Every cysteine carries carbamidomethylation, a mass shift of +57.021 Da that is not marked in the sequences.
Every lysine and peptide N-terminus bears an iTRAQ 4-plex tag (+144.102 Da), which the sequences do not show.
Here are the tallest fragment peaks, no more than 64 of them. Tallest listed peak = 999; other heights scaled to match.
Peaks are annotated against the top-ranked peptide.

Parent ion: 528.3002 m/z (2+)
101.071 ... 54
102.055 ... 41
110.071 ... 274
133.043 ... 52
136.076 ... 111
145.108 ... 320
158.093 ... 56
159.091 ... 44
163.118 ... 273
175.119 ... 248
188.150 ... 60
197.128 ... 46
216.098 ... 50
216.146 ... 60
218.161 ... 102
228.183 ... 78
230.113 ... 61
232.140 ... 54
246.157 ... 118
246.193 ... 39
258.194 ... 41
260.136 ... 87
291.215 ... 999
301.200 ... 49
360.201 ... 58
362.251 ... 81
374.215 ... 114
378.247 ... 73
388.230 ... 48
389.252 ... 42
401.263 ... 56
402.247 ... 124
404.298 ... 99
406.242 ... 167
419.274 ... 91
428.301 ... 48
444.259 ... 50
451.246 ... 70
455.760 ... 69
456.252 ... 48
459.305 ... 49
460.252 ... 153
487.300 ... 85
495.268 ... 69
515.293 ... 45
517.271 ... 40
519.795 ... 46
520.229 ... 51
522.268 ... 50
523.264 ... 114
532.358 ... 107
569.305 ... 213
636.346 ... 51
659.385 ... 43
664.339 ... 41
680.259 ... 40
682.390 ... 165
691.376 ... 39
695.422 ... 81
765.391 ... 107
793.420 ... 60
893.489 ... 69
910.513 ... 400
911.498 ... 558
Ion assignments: y1+ +K at 291.22 | b1+ +D at 260.14 | b3+ +IA at 444.26 | b5+ +YG at 664.34 | b6+ +T at 765.39 | a1+ at 232.14 | a5+ at 636.35 | prec-NH3++ at 519.80 | immonium Y at 136.08 | tag ion at 145.11
Leading candidate: DIAYGTK
Confidence: uncertain
Runners-up: DAISAYK, outside chance
Observed mass: 1054.586 Da

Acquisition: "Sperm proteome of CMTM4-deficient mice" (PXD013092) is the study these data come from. The sample comes from Mus musculus. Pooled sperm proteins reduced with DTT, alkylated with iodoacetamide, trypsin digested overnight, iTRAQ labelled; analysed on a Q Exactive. The sample: material: sperm; itraq mix: Cmtm4 knockout and wild type. The protease used was trypsin. Spectrometer: Q Exactive.